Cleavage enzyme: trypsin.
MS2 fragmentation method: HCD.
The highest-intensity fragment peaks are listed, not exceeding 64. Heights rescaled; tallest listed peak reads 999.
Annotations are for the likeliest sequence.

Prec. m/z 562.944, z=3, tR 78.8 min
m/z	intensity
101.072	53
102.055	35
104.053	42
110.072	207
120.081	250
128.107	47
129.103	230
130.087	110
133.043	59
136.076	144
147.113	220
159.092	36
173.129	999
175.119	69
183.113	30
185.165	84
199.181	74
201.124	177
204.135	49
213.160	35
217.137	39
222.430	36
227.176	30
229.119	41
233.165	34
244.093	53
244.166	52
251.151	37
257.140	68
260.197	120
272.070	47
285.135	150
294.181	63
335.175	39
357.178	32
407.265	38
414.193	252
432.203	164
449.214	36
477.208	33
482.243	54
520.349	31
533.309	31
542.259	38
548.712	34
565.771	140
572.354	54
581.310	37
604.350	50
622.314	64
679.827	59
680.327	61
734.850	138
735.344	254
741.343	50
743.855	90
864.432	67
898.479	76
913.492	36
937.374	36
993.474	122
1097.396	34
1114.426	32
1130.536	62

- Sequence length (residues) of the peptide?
  Residues: 14.

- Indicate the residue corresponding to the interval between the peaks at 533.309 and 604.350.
  That is a gap of 71.041, so it matches alanine (A) (residue mass 71.037).

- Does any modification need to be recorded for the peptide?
  Yes, specifically carbamidomethylation on C11.

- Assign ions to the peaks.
  147.11 [y1+] | 260.20 [y2+] | 533.31 [y4+] | 604.35 [y5+] | 864.43 [y7+] | 993.47 [y8+] | 1130.54 [y9+] | 565.77 [y9++] | 622.31 [y10++] | 679.83 [y11++] | 743.86 [y12++] | 201.12 [b2+] | 129.10 [y1-H2O+] | 130.09 [y1-NH3+] | 734.85 [y12-H2O++] | 735.34 [y12-NH3++] | 183.11 [b2-H2O+] | 173.13 [a2+] | 199.18 [internal IL-CO] | 227.18 [internal IL] | 229.12 [internal DL] | 244.09 [internal QD] | 251.15 [internal LH] | 357.18 [internal LQD] | 101.07 [imm(Q)] | 102.06 [imm(E)] | 104.05 [imm(M)] | 110.07 [imm(H)] | 133.04 [imm(C(cam))] | 680.33 [y11++ M+1]

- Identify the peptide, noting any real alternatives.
  SLQDLHEEMAC(cam)ILK
Est. probability: 0.99

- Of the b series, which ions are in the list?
  b2.

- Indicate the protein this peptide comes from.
  Tyrosine-protein kinase Fes/Fps (FES, P07332), residues 211 to 224.